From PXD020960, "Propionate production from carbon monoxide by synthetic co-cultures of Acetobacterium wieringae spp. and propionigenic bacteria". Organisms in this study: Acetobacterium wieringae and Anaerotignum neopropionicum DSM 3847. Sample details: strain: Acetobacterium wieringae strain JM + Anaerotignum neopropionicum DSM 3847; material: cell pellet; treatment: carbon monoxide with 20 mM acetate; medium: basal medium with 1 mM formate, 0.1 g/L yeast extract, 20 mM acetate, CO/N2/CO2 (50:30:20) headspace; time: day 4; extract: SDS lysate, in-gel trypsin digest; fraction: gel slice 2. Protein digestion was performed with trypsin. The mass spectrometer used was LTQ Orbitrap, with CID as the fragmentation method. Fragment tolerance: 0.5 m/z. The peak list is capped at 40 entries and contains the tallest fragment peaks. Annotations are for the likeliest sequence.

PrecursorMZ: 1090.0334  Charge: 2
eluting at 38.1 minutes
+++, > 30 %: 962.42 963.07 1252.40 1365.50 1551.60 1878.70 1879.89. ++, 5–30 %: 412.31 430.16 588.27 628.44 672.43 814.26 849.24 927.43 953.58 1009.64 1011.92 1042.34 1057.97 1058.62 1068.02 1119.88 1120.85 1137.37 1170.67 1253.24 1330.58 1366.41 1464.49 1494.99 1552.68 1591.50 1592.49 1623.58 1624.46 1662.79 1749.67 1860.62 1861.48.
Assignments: y4+ 430.16; y6+ +SA 588.27; y9+ +GGF 849.24; y11+ +QC[+57.0215] 1137.37; y12+ +D 1252.40; y13+ +I 1365.50; y14+ +V 1464.49; y15+ +S 1551.60; y18++ +PFQ 962.42; y19++ +V 1011.92; b8+ 814.26; b9+ +I 927.43; b10+ +D 1042.34; b11+ +Q 1170.67; b12+ +C[+57.0215] 1330.58; b15+ +GGF 1591.50; b17+ +SA 1749.67; b18+ +E 1878.70; b18-H2O+ 1860.62; y12+ M+1 1253.24; y13+ M+1 1366.41; y15+ M+1 1552.68; b15+ M+1 1592.49; b18-H2O+ M+1 1861.48; b18+ M+1 1879.89
Potential peptides:
1. VGVPFQSVIDQC[+57.0215]GGFSAEPGK (0.99)
Modified residues: carbamidomethylation on C12
Formula: C96H147N25O31S
Calculated monoisotopic mass: 2178.0416 Da
Precursor mass error: +4.9 ppm
Explained intensity: 77%
Cleavages seen: 12 of 20
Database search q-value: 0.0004
Protein match: Ion-translocating oxidoreductase complex subunit C (rnfC_2, A0A1F2PI88)
Residues the ladder does not order: V1-G2, P4-Q6, G13-F15, S16-A17, P19-K21